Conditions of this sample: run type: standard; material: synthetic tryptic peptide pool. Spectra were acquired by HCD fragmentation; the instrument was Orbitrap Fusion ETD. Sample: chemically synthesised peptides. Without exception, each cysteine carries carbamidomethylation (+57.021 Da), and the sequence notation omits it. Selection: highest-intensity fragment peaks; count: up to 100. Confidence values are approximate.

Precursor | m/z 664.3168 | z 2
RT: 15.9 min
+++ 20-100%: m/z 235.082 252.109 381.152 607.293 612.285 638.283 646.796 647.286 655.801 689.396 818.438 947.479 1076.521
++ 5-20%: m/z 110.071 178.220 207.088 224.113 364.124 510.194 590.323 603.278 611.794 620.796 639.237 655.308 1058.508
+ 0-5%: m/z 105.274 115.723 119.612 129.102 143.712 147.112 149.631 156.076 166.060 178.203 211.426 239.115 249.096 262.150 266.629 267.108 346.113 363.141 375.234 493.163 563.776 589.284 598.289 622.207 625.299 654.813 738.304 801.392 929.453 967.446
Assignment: NHEEEVNTLRS, 99%
PTMs: none
Precursor mass error: +2.0 ppm
Explained intensity: 77%
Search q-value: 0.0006
Measured neutral mass: 1326.619 Da
Peptide ends: one end was not made by the enzyme
Ions assigned: [(262.150, "y2"), (375.234, "y3"), (590.323, "y5"), (689.396, "y6"), (818.438, "y7"), (947.479, "y8"), (1076.521, "y9"), (607.293, "y10++"), (252.109, "b2"), (381.152, "b3"), (510.194, "b4"), (639.237, "b5"), (738.304, "b6"), (611.794, "b10++"), (1058.508, "y9-H2O"), (598.289, "y10-H2O++"), (235.082, "b2-NH3"), (363.141, "b3-H2O"), (364.124, "b3-NH3"), (493.163, "b4-NH3"), (622.207, "b5-NH3"), (603.278, "b10-NH3++"), (224.113, "a2"), (655.308, "parent-H2O++"), (655.801, "parent-NH3++"), (239.115, "internal HE-CO"), (249.096, "internal HE-H2O"), (267.108, "internal HE"), (110.071, "immonium H")]